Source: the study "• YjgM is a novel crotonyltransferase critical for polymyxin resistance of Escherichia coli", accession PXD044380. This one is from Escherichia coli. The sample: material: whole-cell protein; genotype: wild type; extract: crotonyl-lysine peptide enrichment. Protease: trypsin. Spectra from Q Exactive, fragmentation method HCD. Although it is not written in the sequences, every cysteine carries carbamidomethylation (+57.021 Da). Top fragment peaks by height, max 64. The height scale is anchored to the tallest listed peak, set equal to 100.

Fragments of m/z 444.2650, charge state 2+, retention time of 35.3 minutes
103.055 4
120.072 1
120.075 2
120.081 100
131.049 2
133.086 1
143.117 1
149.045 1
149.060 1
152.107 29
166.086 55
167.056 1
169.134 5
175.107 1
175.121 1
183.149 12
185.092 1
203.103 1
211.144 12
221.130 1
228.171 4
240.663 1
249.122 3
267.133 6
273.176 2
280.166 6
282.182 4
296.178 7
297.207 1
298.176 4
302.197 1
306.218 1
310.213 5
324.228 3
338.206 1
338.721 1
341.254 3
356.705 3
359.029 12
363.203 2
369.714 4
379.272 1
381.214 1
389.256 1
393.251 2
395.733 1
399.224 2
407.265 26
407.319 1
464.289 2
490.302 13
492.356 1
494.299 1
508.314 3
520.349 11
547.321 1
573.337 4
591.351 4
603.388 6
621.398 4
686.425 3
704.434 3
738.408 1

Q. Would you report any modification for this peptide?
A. Affirmative: crotonylation on K4.

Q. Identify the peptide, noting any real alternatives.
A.
  LPIK[+68.0262]TTF	highly likely

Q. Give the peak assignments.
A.
166.086  y1
267.133  y2
211.144  b2
324.228  b3
520.349  b4
621.398  b5
249.122  y2-18
306.218  b3-18
603.388  b5-18
302.197  b5-18^2
704.434  b6-18
183.149  a2
492.356  a4
175.107  internal TT-28
185.092  internal TT-18
203.103  internal TT
280.166  internal K[+68.0262]T-18
298.176  internal K[+68.0262]T
310.213  internal IK[+68.0262]
381.214  internal K[+68.0262]TT-18
399.224  internal K[+68.0262]TT
407.265  internal PIK[+68.0262]
508.314  internal PIK[+68.0262]T
120.081  immonium F